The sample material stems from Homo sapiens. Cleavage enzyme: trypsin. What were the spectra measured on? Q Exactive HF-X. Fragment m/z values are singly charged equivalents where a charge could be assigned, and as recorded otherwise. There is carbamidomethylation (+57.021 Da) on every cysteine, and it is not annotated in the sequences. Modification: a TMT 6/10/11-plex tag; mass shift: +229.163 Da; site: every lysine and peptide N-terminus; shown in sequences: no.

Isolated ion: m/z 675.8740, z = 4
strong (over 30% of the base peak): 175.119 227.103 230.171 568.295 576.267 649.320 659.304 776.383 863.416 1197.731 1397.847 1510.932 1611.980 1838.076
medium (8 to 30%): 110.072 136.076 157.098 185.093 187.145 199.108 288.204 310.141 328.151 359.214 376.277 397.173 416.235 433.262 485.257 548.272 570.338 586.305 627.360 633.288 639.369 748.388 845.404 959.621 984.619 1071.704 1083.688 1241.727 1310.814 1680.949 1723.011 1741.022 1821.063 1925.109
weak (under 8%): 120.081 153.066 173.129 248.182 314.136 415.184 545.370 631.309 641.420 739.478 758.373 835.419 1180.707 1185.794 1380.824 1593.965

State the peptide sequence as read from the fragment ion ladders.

A neutral mass of 2699.467 Da follows from the precursor at m/z 675.8740 with charge 4+.

y ions, from the C-terminus, starting at water plus a proton (19.018):
y1 175.119: +156.101 = R
y? 570.338: +395.219 = a gap, not read here
y? 627.360: +57.022 = G
y? 984.619: +357.259 = K(+229.16)
y? 1083.688: +99.069 = V
y? 1197.731: +114.043 = N
y? 1310.814: +113.083 = L/I
y? 1397.847: +87.033 = S
y? 1510.932: +113.085 = L/I
y? 1611.980: +101.048 = T
y? 1741.022: +129.042 = E
y? 1838.076: +97.054 = P
y? 1925.109: +87.033 = S
From the last y ion to the whole peptide (MH+): 775.37 = a gap, not read here

The b ions, taken from the N-terminus, build up from a proton (1.007):
b1 359.214: +358.207 = E with the terminal +229.16
b2 416.235: +57.021 = G
b3 576.267: +160.032 = C(+57.02)
b5 776.383: +200.116 = perhaps L/I + S, or T + V (order unknown)
b6 863.416: +87.033 = S

These singly charged ions give only part of the sequence: EGC<gap 200.116>SPETLSLNVKG<gap 395.219>R. Mass does not tell L from I, so L stands for either.

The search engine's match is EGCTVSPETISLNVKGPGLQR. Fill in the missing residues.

TV weighs 200.116, for the gap of 200.116.
PGLQ weighs 395.217, for the gap of 395.219.
Whole peptide: calculated 2699.468 Da, measured 2699.467.

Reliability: high
Ion assignments: 157.10 [SP-CO internal], 175.12 [y1+], 185.09 [SP internal], 199.11 [PE-CO internal], 227.10 [PE internal], 230.17 [whole tag], 310.14 [PET-H2O internal], 314.14 [SPE internal], 328.15 [PET internal], 359.21 [b1+], 415.18 [SPET internal], 416.24 [b2+], 548.27 [a3+], 570.34 [y5+], 576.27 [b3+], 627.36 [y6+], 659.30 [b4-H2O+], 748.39 [a5+], 758.37 [b5-H2O+], 776.38 [b5+], 835.42 [a6+], 845.40 [b6-H2O+], 863.42 [b6+], 984.62 [y7+], 1083.69 [y8+], 1180.71 [y9-NH3+], 1197.73 [y9+], 1310.81 [y10+], 1380.82 [y11-NH3+], 1397.85 [y11+], 1510.93 [y12+], 1593.97 [y13-H2O+], 1611.98 [y13+], 1723.01 [y14-H2O+], 1741.02 [y14+], 1821.06 [y15-NH3+], 1838.08 [y15+], 1925.11 [y16+]